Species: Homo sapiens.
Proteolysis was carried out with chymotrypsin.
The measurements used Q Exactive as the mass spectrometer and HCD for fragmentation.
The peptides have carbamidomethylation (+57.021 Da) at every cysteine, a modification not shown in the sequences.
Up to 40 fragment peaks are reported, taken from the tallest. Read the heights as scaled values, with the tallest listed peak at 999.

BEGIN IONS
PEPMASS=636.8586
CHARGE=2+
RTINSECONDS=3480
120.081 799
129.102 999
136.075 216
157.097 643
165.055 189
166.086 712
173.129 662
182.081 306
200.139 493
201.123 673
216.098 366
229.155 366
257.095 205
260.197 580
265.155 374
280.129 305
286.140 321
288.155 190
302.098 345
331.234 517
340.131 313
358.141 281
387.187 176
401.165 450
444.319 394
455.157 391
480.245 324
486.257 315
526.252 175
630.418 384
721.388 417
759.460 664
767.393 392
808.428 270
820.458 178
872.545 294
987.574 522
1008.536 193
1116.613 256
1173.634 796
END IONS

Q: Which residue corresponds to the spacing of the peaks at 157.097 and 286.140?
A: Observed 129.043, residue mass 129.043, matched to glutamate (E).

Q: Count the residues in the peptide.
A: 12 residues in total.

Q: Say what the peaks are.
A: y2 +KL = 260.197; y3 +A = 331.234; y4 +I = 444.319; y6 +SV = 630.418; y7 +E = 759.460; y8 +I = 872.545; y9 +D = 987.574; y10 +E = 1116.613; y11 +G = 1173.634; b2 +VG = 157.097; b3 +E = 286.140; b4 +D = 401.165; a2 = 129.102; int AK = 200.139; int GED = 302.098

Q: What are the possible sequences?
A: {"VGEDIESVIAKL": "very strong, 99%"}

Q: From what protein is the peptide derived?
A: ATP-dependent clpX-like chaperone, mitochondrial (CLPX, O76031), residues 328 to 339.

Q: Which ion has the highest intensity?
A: m/z 129.102 = a2; the first 2 residues (VG), charge 1+, minus CO.